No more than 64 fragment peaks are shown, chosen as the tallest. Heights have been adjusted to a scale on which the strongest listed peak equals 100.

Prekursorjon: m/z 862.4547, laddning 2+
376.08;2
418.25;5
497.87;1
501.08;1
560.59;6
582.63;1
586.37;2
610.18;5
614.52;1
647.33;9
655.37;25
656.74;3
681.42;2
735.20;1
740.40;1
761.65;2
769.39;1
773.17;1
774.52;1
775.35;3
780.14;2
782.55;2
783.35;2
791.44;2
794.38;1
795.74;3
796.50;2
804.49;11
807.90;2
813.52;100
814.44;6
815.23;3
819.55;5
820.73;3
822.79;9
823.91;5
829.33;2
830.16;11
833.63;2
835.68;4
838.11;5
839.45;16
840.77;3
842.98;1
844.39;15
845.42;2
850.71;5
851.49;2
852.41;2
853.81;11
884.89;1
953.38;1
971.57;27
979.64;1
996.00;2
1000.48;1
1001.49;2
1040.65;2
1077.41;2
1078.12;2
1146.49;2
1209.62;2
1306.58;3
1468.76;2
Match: (tmt)-STPAS(ph)PVQSPSK(tmt)
Probability correct: 99%
Calculated mass: 1722.8959 Da | Share of listed intensity explained: 48% | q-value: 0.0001 | Source protein: Beta-adducin (Add2, Q9QYB8) | Residues: 598-609 | Taxon: Mus musculus
Peak identities: 418.25 b2, 647.33 y4, 655.37 b5-H3PO4, 775.35 y5, 813.52 precursor-H3PO4²⁺, 971.57 y7, 1040.65 y8-H3PO4, 1146.49 b9-H2O, 1306.58 y10

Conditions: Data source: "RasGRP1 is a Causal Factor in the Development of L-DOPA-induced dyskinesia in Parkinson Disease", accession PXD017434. This sample is of Mus musculus origin. The study asks how striatal RasGRP1 contributes to L-DOPA-induced dyskinesia in a 6-hydroxydopamine lesioned mouse model of Parkinson disease. Striatum from wild type and RasGRP1 knockout mice treated with L-DOPA was analysed by TMT-labelled phosphoproteomics, with both genotypes multiplexed in each plex. The sample: material: striatum; treatment: L-DOPA; extract: phosphopeptide enrichment (Fe-NTA). Digestion of the proteins employed trypsin. Instrument = Orbitrap Fusion; fragmentation = CID. Fragments were measured at unit resolution, so match them within 0.5 m/z.